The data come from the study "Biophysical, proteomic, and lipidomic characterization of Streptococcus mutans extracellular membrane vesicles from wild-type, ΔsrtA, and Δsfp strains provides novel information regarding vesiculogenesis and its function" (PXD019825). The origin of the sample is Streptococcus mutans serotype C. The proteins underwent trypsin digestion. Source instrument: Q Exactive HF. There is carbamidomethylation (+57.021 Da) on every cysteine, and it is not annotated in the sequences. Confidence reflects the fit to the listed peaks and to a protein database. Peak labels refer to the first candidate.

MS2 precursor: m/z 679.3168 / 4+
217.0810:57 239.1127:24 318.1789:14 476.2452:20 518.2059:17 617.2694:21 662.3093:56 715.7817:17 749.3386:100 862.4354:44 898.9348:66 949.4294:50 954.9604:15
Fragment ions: [(318.18, "y3"), (476.25, "y5"), (662.31, "y7"), (749.34, "y8"), (862.44, "y9"), (217.08, "b2"), (518.21, "b5"), (617.27, "b6"), (949.43, "b9")]
Rank 1: SEVSDVFNAVIDGTDATMLSGESANGK
Chance of being right: 90%
Molecular formula: C112H180N30O46S
Calculated monoisotopic mass: 2713.2389 Da
Share of listed intensity explained: 75%
Bonds covered: 9 of 26
Precursor neutral mass: 2713.238 Da
Stretches of unproven order: S1-E2, V3-D5, F7-A9, V10-M18, G21-E22, S23-A24, N25-K27